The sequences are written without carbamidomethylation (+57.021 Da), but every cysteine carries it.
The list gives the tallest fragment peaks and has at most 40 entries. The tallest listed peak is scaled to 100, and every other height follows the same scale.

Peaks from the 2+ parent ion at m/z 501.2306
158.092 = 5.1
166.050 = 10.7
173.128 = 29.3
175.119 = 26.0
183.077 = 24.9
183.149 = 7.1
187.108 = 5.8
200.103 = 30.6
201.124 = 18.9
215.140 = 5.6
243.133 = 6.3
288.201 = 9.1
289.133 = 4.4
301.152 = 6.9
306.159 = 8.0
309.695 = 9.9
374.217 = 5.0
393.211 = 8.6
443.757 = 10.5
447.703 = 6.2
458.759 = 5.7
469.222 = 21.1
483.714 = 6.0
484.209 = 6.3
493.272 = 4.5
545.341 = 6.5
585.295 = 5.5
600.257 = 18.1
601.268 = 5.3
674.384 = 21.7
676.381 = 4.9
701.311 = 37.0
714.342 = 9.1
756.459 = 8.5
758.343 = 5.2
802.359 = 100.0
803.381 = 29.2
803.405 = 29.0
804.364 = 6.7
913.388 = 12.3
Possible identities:
- AQTTMYMR, 99%
Formula: C41H68N12O13S2; Monoisotopic mass: 1000.4470 Da; Error: -0.4 ppm; From protein: Outer membrane protein c (oprC, O66812); Precursor neutral mass: 1000.447 Da
Fragment matches:
158.092 = 5.1 "y1-NH3"
166.050 = 10.7 "unassigned"
173.128 = 29.3 "unassigned"
175.119 = 26.0 "y1"
183.077 = 24.9 "b2-NH3"
183.149 = 7.1 "unassigned"
187.108 = 5.8 "unassigned"
200.103 = 30.6 "b2"
201.124 = 18.9 "unassigned"
215.140 = 5.6 "unassigned"
243.133 = 6.3 "unassigned"
288.201 = 9.1 "unassigned"
289.133 = 4.4 "y2-NH3"
301.152 = 6.9 "b3"
306.159 = 8.0 "y2"
309.695 = 9.9 "unassigned"
374.217 = 5.0 "unassigned"
393.211 = 8.6 "unassigned"
443.757 = 10.5 "unassigned"
447.703 = 6.2 "unassigned"
458.759 = 5.7 "unassigned"
469.222 = 21.1 "y3"
483.714 = 6.0 "unassigned"
484.209 = 6.3 "unassigned"
493.272 = 4.5 "unassigned"
545.341 = 6.5 "unassigned"
585.295 = 5.5 "unassigned"
600.257 = 18.1 "unassigned"
601.268 = 5.3 "unassigned"
674.384 = 21.7 "unassigned"
676.381 = 4.9 "unassigned"
701.311 = 37.0 "y5"
714.342 = 9.1 "unassigned"
756.459 = 8.5 "unassigned"
758.343 = 5.2 "unassigned"
802.359 = 100.0 "y6"
803.381 = 29.2 "unassigned"
803.405 = 29.0 "unassigned"
804.364 = 6.7 "unassigned"
913.388 = 12.3 "y7-NH3"

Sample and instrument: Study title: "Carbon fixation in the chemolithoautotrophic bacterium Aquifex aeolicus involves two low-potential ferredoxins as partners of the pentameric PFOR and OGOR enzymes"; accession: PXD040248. The sample analysed here came from Aquifex aeolicus. The sample: strain: VF5; material: cells; medium: SME mineral medium with thiosulfate under H2/CO2; time: late exponential phase; extract: total protein extract (5% SDS), S-Trap digestion. Proteins were cut into peptides with trypsin. How were the spectra acquired? On Q Exactive, using HCD.